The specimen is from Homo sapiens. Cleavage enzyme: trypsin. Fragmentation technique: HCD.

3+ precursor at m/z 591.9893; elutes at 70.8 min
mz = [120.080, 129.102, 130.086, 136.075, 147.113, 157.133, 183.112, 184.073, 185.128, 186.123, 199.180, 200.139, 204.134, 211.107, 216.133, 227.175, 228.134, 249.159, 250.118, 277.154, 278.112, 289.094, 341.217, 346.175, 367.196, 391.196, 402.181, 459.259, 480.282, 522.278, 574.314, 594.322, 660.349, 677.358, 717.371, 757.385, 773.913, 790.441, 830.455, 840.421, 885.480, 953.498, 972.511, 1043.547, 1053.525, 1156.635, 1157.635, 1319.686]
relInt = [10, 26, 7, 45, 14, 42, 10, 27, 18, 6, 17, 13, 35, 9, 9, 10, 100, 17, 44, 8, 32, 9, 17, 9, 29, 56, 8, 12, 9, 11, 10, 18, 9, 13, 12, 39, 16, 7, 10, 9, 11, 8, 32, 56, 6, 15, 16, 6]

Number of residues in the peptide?
Residue count: 15.

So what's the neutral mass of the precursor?
Neutral mass: 1772.946 Da; formula: (m/z − 1.00728) × 3.

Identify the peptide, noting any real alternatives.
1. (carb)-AILNYIASKYNLYGK, probability 99%

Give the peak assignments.
y1-H2O+ 129.102, y1-NH3+ 130.086, Imm-Y 136.075, y1+ 147.113, internal-IA-CO 157.133, internal-IA 185.128, y2-H2O+ 186.123, internal-IL-CO 199.180, a2+ 200.139, y2+ 204.134, internal-SK 216.133, internal-IL 227.175, b2+ 228.134, internal-YI-CO 249.159, internal-NY-CO 250.118, internal-YI 277.154, internal-NY 278.112, b3+ 341.217, y3+ 367.196, internal-LNY 391.196, y4+ 480.282, y9++ 522.278, y5+ 594.322, y11++ 660.349, y12++ 717.371, y6+ 757.385, y13++ 773.913, y14++ 830.455, y7+ 885.480, y8+ 972.511, y9+ 1043.547, y10+ 1156.635, y10+ iso1 1157.635, y11+ 1319.686

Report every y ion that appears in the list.
y1, y2, y3, y4, y5, y6, y7, y8, y9, y10, y11, y12, y13 and y14.

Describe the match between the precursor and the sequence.
Against the calculated m/z of 591.9893, the error is 0.0 ppm.